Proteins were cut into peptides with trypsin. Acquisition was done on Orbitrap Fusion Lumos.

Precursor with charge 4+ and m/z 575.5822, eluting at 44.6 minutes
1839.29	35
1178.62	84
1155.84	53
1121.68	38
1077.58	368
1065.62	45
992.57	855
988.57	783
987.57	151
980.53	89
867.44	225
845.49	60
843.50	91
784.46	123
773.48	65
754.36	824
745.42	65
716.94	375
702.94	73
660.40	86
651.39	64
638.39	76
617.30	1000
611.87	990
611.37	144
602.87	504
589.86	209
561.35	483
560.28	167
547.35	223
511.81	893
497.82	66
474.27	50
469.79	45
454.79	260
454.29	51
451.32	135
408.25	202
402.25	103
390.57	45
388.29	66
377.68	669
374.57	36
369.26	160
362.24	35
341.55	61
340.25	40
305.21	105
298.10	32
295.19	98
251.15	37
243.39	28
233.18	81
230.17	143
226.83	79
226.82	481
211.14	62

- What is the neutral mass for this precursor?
  (m/z − 1.00728) × 4 = 2298.300 Da.

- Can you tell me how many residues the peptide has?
  16 amino acid residues.

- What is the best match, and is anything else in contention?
  (tmtpro)-K(tmtpro)GNNVTPLIHGGAQER - 0.99

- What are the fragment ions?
  - 560.28: y(5)
- 617.30: y(6)
- 754.36: y(7)
- 377.68: y(7)²⁺
- 867.44: y(8)
- 980.53: y(9)
- 1077.58: y(10)
- 1178.62: y(11)
- 369.26: b(1)²⁺
- 454.79: b(3)²⁺
- 511.81: b(4)²⁺
- 1121.68: b(5)
- 561.35: b(5)²⁺
- 611.87: b(6)²⁺
- 660.40: b(7)²⁺
- 716.94: b(8)²⁺
- 773.48: b(9)²⁺
- 602.87: b(6)-H2O²⁺
- 651.39: b(7)-H2O²⁺
- 211.14: int. PL
- 251.15: int. IH
- 305.21: intact tag